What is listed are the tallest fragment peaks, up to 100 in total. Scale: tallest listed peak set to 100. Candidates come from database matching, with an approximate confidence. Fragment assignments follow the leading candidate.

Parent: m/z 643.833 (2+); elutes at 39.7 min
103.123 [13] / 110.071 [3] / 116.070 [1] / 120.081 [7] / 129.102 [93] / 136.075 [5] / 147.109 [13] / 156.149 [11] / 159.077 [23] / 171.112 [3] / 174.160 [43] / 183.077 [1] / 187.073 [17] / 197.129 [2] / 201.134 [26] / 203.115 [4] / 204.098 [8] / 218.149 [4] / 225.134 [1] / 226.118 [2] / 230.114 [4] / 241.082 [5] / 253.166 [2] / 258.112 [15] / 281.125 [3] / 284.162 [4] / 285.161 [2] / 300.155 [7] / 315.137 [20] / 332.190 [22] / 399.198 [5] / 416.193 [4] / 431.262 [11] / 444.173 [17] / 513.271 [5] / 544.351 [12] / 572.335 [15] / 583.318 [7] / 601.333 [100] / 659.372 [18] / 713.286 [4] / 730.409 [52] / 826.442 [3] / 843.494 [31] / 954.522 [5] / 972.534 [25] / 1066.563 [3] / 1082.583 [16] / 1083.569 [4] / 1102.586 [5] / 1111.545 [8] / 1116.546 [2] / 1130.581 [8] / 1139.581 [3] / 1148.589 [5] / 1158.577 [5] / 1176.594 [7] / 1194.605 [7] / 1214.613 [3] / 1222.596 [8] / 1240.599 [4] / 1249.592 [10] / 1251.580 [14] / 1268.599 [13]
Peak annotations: 129.102 = y1-H2O | 730.409 = y7 | 843.494 = y8 | 972.534 = y9 | 159.077 = a2 | 332.190 = y3 | 659.372 = y6 | 187.073 = b2 | 444.173 = b4 | 1082.583 = y10-H2O | 544.351 = y5 | 431.262 = y4 | 300.155 = internal IAD | 954.522 = y9-H2O | 1083.569 = y10-NH3 | 218.149 = y2
Best match: DAQEIADLVNAK
Est. probability: 0.99
Formula: C54H91N15O21 | Monoisotopic mass: 1285.6514 Da | Intensity explained: 45% | Cleavages seen: 9 of 11 | Order not fixed by the main ion series: D1-A2, A11-K12

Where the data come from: Proteins were subjected to digestion with trypsin.